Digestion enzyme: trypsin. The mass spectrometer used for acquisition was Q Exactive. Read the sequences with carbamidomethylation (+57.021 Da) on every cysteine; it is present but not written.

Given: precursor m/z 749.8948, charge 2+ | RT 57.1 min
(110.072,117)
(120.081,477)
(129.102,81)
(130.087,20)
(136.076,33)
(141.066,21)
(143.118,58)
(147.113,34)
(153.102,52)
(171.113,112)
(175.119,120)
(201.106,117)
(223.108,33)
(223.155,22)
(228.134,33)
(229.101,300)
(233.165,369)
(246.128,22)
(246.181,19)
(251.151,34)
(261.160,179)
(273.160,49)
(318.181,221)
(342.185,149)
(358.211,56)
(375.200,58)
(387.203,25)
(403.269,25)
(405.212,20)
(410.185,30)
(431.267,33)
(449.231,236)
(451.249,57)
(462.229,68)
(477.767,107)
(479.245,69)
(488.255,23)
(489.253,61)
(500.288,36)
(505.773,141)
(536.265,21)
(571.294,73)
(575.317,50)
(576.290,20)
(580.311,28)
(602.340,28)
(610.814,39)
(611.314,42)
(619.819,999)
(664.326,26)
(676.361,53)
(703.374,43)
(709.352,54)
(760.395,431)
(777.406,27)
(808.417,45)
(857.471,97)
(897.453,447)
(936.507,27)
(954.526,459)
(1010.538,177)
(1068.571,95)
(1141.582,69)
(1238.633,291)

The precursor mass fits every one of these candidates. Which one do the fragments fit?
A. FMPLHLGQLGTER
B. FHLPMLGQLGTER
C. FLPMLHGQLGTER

C fits best.

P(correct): 0.99
Marked peaks:
m/z 175.119: y1
m/z 405.212: y3
m/z 462.229: y4
m/z 575.317: y5
m/z 703.374: y6
m/z 760.395: y7
m/z 897.453: y8
m/z 449.231: y8^2+
m/z 1010.538: y9
m/z 505.773: y9^2+
m/z 1141.582: y10
m/z 571.294: y10^2+
m/z 1238.633: y11
m/z 619.819: y11^2+
m/z 676.361: y12^2+
m/z 261.160: b2
m/z 358.211: b3
m/z 489.253: b4
m/z 602.340: b5
m/z 387.203: y3-H2O
m/z 610.814: y11-H2O^2+
m/z 233.165: a2
m/z 201.106: internal-PM-CO
m/z 223.155: internal-LH-CO
m/z 229.101: internal-PM
m/z 251.151: internal-LH
m/z 342.185: internal-LPM
m/z 479.245: internal-PMLH
m/z 536.265: internal-PMLHG
m/z 664.326: internal-PMLHGQ
m/z 110.072: immonium H
m/z 120.081: immonium F
m/z 611.314: y11-H2O^2+ isotope
Apparently also in the isolation window: AVFLNPPASQVEVK, 2+, precursor 749.92. Ions: y1 147.113, b2 171.113, y2 246.181, b3 318.181, b4 431.267, y8 857.471, y9 954.526, y10 1068.571